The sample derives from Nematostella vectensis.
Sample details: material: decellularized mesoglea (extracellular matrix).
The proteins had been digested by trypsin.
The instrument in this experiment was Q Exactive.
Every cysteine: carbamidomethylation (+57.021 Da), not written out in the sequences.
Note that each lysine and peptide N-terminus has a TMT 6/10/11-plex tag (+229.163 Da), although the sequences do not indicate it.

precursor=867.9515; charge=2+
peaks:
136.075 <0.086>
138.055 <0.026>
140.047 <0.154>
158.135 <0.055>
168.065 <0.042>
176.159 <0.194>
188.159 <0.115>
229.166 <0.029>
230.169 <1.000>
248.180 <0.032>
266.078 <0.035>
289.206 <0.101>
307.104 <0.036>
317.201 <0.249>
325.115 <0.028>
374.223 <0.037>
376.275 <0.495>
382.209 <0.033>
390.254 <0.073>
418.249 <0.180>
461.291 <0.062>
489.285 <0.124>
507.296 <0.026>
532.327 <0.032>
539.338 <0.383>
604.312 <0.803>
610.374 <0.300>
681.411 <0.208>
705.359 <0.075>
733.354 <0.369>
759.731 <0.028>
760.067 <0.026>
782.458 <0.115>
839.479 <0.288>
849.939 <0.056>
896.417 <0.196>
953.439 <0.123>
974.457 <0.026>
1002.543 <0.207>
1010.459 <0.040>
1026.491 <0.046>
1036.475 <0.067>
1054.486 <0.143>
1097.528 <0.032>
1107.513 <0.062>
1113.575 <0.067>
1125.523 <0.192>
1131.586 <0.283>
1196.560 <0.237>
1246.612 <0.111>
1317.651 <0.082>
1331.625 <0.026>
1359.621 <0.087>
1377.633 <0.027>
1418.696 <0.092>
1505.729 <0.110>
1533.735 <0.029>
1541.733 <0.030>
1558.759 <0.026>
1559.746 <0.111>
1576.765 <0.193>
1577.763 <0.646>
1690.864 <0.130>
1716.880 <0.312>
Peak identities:
376.28 → y1 +K
539.34 → y2 +Y
610.37 → y3 +A
681.41 → y4 +A
782.46 → y5 +T
839.48 → y6 +G
1002.54 → y7 +Y
1131.59 → y8 +E
1246.61 → y9 +D
1317.65 → y10 +A
1418.70 → y11 +T
317.20 → b1 +S
418.25 → b2 +T
489.29 → b3 +A
604.31 → b4 +D
733.35 → b5 +E
896.42 → b6 +Y
953.44 → b7 +G
1054.49 → b8 +T
1125.52 → b9 +A
1196.56 → b10 +A
1359.62 → b11 +Y
1113.58 → y8-H2O
1036.48 → b8-H2O
1107.51 → b9-H2O
289.21 → a1
390.25 → a2
461.29 → a3
705.36 → a5
1026.49 → a8
1097.53 → a9
1331.63 → a11
136.08 → immonium Y
230.17 → intact tag
Sequence: STADEYGTAAYK, confident, 99%
Mods: only the fixed ones | Theoretical neutral mass: 1733.8878 Da | Error: +0.4 ppm | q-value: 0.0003 | Source protein: Gelsolin-like domain-containing protein (NEMVEDRAFT_v1g243391, A7S7K4) | Protein positions: 99-110